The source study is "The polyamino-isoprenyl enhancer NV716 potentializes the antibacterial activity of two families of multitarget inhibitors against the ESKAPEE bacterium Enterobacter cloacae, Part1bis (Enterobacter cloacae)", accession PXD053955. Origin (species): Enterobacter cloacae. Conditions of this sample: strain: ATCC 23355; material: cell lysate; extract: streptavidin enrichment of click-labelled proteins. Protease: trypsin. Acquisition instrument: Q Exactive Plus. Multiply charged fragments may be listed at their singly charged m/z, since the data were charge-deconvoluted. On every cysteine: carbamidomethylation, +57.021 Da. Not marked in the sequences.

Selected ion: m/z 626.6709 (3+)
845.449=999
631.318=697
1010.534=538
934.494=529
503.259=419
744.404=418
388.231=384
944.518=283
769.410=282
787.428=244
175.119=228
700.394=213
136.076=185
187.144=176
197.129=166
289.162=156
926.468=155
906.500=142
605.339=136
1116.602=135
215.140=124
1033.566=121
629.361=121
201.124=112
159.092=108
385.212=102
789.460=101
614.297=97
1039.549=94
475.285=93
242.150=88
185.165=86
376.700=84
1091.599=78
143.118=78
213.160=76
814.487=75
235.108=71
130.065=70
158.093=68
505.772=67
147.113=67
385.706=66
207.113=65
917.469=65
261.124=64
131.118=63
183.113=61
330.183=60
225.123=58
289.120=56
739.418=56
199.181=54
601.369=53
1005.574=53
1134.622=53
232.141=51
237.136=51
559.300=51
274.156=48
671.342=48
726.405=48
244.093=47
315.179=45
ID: RIMGK[Carbamyl]ASFVTLQDVGGR [90%]
Modifications: carbamylation on K5
Monoisotopic mass: 1876.9942 Da
Precursor mass error: -1.7 ppm
Explained intensity: 73%
Bonds covered: 13 of 16
Measured neutral mass: 1876.991 Da
Residues whose order the peaks leave open: R1-M3, G4-K5
Assigned peaks: {"158.093": "y1-NH3", "175.119": "y1", "187.144": "internal-TL-CO", "197.129": "internal-TL-H2O", "201.124": "b3 2+", "207.113": "internal-SF-CO", "215.140": "internal-TL", "232.141": "y2", "235.108": "internal-SF", "242.150": "internal-LQ", "244.093": "internal-QD", "289.162": "y3", "315.179": "b5 2+", "330.183": "internal-K[Carbamyl]AS", "385.212": "b7-H2O 2+", "385.706": "b7-NH3 2+", "388.231": "y4", "503.259": "y5", "559.300": "b10-NH3 2+", "601.369": "a5", "614.297": "y6-NH3", "629.361": "b5", "631.318": "y6", "700.394": "b6", "744.404": "y7", "769.410": "b7-H2O", "787.428": "b7", "845.449": "y8", "906.500": "a8", "917.469": "b8-NH3", "934.494": "b8", "944.518": "y9", "1005.574": "a9", "1033.566": "b9", "1091.599": "y10", "1116.602": "b10-H2O", "1134.622": "b10"}